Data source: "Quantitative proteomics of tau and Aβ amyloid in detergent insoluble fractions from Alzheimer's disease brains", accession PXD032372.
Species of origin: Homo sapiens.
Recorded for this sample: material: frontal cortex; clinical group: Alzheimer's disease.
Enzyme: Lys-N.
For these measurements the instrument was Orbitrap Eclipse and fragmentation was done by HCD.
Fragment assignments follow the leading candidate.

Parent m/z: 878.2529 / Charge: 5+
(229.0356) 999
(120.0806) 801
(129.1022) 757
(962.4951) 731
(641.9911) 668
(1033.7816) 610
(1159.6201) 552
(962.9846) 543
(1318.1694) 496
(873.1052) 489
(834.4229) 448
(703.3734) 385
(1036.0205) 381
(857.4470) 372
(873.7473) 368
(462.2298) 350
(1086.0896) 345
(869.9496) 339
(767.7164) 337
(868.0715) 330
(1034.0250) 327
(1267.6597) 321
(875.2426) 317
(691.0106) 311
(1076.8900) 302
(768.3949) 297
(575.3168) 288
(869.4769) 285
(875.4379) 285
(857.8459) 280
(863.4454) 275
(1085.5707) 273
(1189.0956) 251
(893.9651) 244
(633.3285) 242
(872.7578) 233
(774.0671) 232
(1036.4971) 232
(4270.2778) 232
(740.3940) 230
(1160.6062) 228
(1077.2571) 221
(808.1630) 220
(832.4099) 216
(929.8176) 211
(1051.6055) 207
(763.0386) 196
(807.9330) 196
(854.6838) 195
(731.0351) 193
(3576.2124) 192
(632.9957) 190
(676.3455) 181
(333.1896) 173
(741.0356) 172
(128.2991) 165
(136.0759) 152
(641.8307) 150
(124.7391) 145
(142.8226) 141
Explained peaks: 333.1896 is y3 +SAR, 462.2298 is y4 +E, 575.3168 is y5 +L, 703.3734 is y6 +Q, 832.4099 is y7 +E, 1160.6062 is y10 +LTN, 1085.5707 is y19(2+), 893.9651 is b15(2+), 962.4951 is b16(2+) +H, 641.9911 is b16(3+), 1036.0205 is b17(2+) +F, 691.0106 is b17(3+), 120.0806 is imm F
Sequence: KEPRWDQSTFIGRANHFFTVTDPRNILLTNEQLESAR
Confidence: very likely, 90%
Mods: none
Elemental formula: C194H300N58O59
Monoisotopic mass: 4386.2258 Da
Error: +0.5 ppm
Bonds covered: 10 of 36
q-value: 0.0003
Protein: Sideroflexin-1 (SFXN1, Q9H9B4)
Location: 12-48
Taxon: Homo sapiens
Precursor neutral mass: 4386.228 Da
Stretches of unproven order: K1-N15, T19-L27, L28-N30, S35-R37